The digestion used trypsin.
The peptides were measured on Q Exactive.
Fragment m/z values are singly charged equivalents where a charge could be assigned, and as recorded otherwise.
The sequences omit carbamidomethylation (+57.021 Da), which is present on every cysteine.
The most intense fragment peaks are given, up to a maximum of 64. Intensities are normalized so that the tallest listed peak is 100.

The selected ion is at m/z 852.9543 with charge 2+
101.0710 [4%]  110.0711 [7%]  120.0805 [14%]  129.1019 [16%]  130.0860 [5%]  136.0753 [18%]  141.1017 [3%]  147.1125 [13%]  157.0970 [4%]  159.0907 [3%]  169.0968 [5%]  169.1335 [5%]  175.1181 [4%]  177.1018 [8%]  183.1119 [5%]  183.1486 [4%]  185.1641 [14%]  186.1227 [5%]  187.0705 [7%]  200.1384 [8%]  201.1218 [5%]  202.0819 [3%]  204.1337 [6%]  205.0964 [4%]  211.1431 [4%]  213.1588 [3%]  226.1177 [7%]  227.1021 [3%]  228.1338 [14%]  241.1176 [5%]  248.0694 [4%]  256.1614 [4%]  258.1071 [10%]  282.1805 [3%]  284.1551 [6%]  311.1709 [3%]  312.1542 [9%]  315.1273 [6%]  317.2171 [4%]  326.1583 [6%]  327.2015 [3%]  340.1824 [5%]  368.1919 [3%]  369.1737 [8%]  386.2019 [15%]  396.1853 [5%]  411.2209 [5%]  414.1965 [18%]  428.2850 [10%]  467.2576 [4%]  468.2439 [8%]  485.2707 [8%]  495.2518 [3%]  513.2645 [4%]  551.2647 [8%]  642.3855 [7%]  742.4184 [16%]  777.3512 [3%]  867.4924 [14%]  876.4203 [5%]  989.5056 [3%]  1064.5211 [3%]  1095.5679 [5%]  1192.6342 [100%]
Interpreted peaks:
  147.1125 y1
  204.1337 y2
  317.2171 y3
  642.3855 y6
  867.4924 y8
  1192.6342 y11
  187.0705 b2
  258.1071 b3
  315.1273 b4
  414.1965 b5
  513.2645 b6
  129.1019 y1-H2O
  130.0860 y1-NH3
  186.1227 y2-H2O
  396.1853 b5-H2O
  495.2518 b6-H2O
  386.2019 a5
  485.2707 a6
  228.1338 internal-AGV
  327.2015 internal-AGVV
  551.2647 internal-PPMPQ
  101.0710 Imm-Q
Suggested sequence: GEAGVVPPMPQPEVLGK (confident)
Modifications: none; Elemental formula: C76H125N19O23S; Mass error: +1.4 ppm; Share of listed intensity explained: 53%; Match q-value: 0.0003